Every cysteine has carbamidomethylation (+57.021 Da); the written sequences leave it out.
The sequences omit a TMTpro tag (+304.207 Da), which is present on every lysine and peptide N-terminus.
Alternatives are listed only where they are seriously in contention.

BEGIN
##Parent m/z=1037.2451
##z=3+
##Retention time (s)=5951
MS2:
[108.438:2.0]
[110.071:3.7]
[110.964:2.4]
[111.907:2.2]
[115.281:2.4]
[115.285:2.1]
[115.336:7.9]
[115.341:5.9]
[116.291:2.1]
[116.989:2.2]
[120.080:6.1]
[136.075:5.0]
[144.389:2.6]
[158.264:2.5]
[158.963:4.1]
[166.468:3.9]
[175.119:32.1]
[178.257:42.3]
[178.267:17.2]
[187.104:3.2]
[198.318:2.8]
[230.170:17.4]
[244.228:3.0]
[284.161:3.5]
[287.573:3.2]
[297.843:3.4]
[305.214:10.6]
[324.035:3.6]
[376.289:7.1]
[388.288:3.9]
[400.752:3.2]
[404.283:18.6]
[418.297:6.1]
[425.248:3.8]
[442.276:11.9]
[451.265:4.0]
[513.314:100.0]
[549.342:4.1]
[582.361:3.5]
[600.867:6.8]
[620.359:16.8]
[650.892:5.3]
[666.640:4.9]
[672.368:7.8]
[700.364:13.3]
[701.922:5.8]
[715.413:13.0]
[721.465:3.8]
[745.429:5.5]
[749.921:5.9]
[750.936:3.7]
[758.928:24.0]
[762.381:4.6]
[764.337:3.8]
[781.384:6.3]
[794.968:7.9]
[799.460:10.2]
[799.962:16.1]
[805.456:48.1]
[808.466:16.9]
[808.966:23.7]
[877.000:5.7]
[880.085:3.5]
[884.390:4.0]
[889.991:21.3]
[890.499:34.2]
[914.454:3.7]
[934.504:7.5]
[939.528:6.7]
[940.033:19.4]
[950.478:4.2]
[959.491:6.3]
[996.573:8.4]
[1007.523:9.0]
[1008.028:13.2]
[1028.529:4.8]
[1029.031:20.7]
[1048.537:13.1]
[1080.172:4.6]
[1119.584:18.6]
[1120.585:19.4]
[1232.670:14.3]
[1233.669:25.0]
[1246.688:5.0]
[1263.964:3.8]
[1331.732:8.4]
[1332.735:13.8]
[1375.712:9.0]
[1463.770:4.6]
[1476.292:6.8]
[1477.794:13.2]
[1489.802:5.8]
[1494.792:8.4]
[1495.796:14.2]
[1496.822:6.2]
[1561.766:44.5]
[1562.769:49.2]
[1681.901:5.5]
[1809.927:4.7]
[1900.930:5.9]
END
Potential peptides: {"VTDKFTESVYVLANEPSVALYR": "99%"}
Chemical formula: C130[13C]14H227N29[15N]4O42
Monoisotopic mass: 3108.6992 Da
From protein: BLOC-1-related complex subunit 8 (Borcs8, Q9D6Y4)
Protein positions: 13-34
Taxon: Mus musculus
Measured neutral mass: 3108.713 Da
Assigned peaks:
| m/z | ion |
|---|---|
| 805.456 | y7 |
| 890.499 | b10^2+i |
| 175.119 | y1 |
| 758.928 | b8^2 |
| 808.966 | b9^2+i |
| 889.991 | b10^2 |
| 1120.585 | y10+i |
| 404.283 | b1 |
| 1119.584 | y10 |
| 808.466 | b9^2 |
| 620.359 | b3 |
| 799.962 | b9-NH3^2 |
| 1232.670 | y11 |
| 1495.796 | y13+i |
| 1048.537 | y9 |
| 715.413 | b7^2 |
| 305.214 | whole tag |
| 799.460 | b9-H2O^2 |
| 1494.792 | y13 |
| 1331.732 | y12 |
| 934.504 | y8 |
| 376.289 | a1 |
| 939.528 | b11^2 |
| 120.080 | imm(F) |
| 749.921 | b8-H2O^2 |
| 650.892 | b6^2 |
| 136.075 | imm(Y) |
| 1809.927 | y16 |
| 451.265 | y3 |
| 284.161 | int. PSV |

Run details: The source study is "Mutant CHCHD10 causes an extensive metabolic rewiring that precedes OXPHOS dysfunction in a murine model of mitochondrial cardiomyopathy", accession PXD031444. Organism(s): Mus musculus. Recorded for this sample: material: heart. The protease here was trypsin. Instrument used: Orbitrap Fusion Lumos. Fragmentation used: HCD.